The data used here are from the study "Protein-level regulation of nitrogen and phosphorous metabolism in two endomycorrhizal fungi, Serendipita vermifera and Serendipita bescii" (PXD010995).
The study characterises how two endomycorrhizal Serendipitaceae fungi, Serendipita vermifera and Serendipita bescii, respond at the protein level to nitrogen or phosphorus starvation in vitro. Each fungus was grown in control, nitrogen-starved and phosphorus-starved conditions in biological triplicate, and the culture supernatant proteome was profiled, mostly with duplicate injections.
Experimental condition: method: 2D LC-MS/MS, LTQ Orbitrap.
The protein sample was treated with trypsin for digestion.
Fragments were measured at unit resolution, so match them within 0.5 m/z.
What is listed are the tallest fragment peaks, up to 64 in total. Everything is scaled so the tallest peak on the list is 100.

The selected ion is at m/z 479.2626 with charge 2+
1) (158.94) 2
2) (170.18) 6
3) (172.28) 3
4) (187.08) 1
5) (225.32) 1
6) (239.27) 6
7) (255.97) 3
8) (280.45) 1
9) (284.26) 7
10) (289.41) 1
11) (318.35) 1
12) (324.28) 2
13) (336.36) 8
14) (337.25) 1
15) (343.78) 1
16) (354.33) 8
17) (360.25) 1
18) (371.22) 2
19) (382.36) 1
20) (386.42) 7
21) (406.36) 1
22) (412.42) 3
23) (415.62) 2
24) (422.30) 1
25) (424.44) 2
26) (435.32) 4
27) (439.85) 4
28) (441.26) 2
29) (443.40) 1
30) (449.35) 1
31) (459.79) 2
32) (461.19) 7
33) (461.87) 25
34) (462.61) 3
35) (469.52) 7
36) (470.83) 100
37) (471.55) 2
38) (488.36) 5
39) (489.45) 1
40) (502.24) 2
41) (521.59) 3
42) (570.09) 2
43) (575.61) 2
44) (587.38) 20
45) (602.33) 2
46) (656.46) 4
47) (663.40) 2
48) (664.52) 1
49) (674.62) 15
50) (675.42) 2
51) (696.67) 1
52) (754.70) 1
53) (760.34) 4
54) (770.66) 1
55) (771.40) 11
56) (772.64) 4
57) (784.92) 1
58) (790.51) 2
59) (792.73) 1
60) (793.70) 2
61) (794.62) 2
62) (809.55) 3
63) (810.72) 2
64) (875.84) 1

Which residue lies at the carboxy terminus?
That is lysine (K).

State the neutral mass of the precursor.
Computed: 956.511 Da. Method: (m/z − 1.00728) × 2.

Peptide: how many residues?
It contains 9 residues.

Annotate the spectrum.
488.36 y5
587.38 y6
674.62 y7
771.40 y8
386.42 y8²⁺
284.26 b2
656.46 y7-H2O
489.45 y5 13C
675.42 y7 13C

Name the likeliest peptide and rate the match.
WPSVAQAAK
How sure: 95%

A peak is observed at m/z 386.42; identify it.
At m/z 386.42 the ion is y8²⁺, which denotes the last 8 residues (PSVAQAAK), charge 2+.

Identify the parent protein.
Probable alpha/beta-glucosidase agdC (M408DRAFT_328656, A0A0C2XLJ6), residues 629 to 637.